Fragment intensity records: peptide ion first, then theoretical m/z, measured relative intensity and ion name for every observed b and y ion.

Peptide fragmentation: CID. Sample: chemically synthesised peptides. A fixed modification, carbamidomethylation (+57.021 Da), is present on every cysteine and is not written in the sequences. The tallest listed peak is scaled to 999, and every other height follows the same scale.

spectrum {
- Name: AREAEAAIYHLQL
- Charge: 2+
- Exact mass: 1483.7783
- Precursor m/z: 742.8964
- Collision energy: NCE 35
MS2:
557.268 | 999 <b5>
613.320 | 850 <b11++>
812.426 | 276 <b8>
975.489 | 276 <b9>
673.367 | 170 <y5>
510.303 | 128 <y4>
699.342 | 106 <b7>
628.305 | 85 <b6>
629.327 | 64 <y11++>
707.378 | 64 <y12++>
1112.548 | 64 <b10>
1225.632 | 64 <b11>
260.160 | 42 <y2>
357.188 | 42 <b3>
373.245 | 42 <y3>
406.717 | 42 <b8++>
786.451 | 42 <y6>
928.525 | 42 <y8>
488.248 | 21 <b9++>
857.488 | 21 <y7>
}

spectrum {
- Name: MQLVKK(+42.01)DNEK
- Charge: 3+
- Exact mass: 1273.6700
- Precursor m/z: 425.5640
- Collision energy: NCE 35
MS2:
508.293 | 999 <y8++>
572.322 | 470 <y9++>
260.106 | 130 <b2>
451.751 | 130 <y7++>
564.790 | 100 <b9++>
402.217 | 50 <y6++>
373.190 | 30 <b3>
390.198 | 20 <y3>
675.331 | 20 <y5>
338.169 | 10 <y5++>
443.247 | 10 <b7++>
505.225 | 10 <y4>
803.426 | 10 <y6>
}

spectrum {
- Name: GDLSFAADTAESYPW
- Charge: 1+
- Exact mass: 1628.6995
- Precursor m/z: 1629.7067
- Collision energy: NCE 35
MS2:
1328.564 | 999 <b13>
1078.469 | 131 <b11>
1165.501 | 119 <b12>
1110.474 | 107 <y10>
878.389 | 71 <b9>
949.426 | 48 <b10>
1257.542 | 48 <y11>
777.341 | 36 <b8>
1425.617 | 36 <b14>
662.314 | 24 <b7>
752.325 | 24 <y6>
1039.437 | 12 <y9>
}

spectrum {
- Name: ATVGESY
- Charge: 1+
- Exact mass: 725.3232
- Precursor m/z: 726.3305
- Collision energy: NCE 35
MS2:
545.257 | 999 <b6>
554.246 | 803 <y5>
458.225 | 576 <b5>
455.177 | 174 <y4>
269.113 | 109 <y2>
398.156 | 109 <y3>
329.182 | 43 <b4>
655.293 | 43 <y6>
272.160 | 22 <b3>
}

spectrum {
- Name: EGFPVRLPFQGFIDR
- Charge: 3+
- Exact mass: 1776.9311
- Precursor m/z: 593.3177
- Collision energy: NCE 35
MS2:
722.907 | 999 <y12++>
607.320 | 300 <y5>
624.846 | 170 <y10++>
334.140 | 100 <b3>
490.253 | 100 <y8++>
674.380 | 80 <y11++>
735.378 | 70 <y6>
403.230 | 60 <y3>
368.193 | 50 <y6++>
546.795 | 50 <y9++>
550.298 | 50 <y4>
522.287 | 30 <b9++>
290.146 | 20 <y2>
586.317 | 20 <b10++>
796.441 | 20 <y13++>
979.500 | 20 <y8>
882.447 | 10 <y7>
}

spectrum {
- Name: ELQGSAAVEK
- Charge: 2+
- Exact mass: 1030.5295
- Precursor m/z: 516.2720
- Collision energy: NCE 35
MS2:
661.352 | 999 <y7>
395.209 | 480 <y8++>
446.261 | 250 <y4>
789.410 | 220 <y8>
276.155 | 210 <y2>
375.224 | 150 <y3>
604.330 | 150 <y6>
371.193 | 100 <b3>
243.134 | 70 <b2>
451.751 | 40 <y9++>
902.494 | 40 <y9>
756.389 | 30 <b8>
885.431 | 30 <b9>
428.214 | 20 <b4>
586.283 | 20 <b6>
657.320 | 20 <b7>
147.113 | 10 <y1>
259.153 | 10 <y5++>
}

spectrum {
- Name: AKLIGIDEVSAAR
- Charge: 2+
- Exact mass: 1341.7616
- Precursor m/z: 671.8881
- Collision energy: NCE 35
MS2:
917.469 | 999 <y9>
747.363 | 340 <y7>
1030.553 | 300 <y10>
632.336 | 230 <y6>
426.307 | 210 <b4>
1143.637 | 180 <y11>
596.413 | 160 <b6>
860.447 | 150 <y8>
503.294 | 100 <y5>
711.440 | 100 <b7>
313.223 | 80 <b3>
483.329 | 70 <b5>
404.225 | 60 <y4>
572.322 | 50 <y11++>
840.483 | 50 <b8>
515.780 | 40 <y10++>
939.551 | 40 <b9>
636.370 | 30 <y12++>
1097.620 | 30 <b11>
374.185 | 20 <y7++>
549.314 | 20 <b11++>
1026.583 | 20 <b10>
1168.657 | 20 <b12>
200.139 | 10 <b2>
246.156 | 10 <y2>
298.710 | 10 <b6++>
317.193 | 10 <y3>
356.224 | 10 <b7++>
470.279 | 10 <b9++>
}

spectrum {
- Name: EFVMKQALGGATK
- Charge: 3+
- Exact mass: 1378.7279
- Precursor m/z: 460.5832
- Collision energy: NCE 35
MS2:
433.241 | 999 <y5>
437.261 | 460 <y9++>
546.325 | 260 <y6>
502.765 | 200 <b9++>
373.214 | 160 <y8++>
273.666 | 140 <y6++>
376.187 | 140 <b3>
552.316 | 120 <y11++>
617.362 | 100 <y7>
745.420 | 80 <y8>
309.184 | 40 <y7++>
217.124 | 30 <y5++>
277.118 | 20 <b2>
319.198 | 20 <y3>
474.255 | 20 <b8++>
147.113 | 10 <y1>
417.713 | 10 <b7++>
}

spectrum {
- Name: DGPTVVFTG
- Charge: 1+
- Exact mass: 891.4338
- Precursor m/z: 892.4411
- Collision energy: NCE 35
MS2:
817.409 | 999 <b8>
716.361 | 579 <b7>
569.293 | 430 <b6>
470.225 | 160 <b5>
720.393 | 60 <y7>
522.292 | 50 <y5>
371.156 | 30 <b4>
623.340 | 30 <y6>
777.414 | 30 <y8>
423.224 | 10 <y4>
}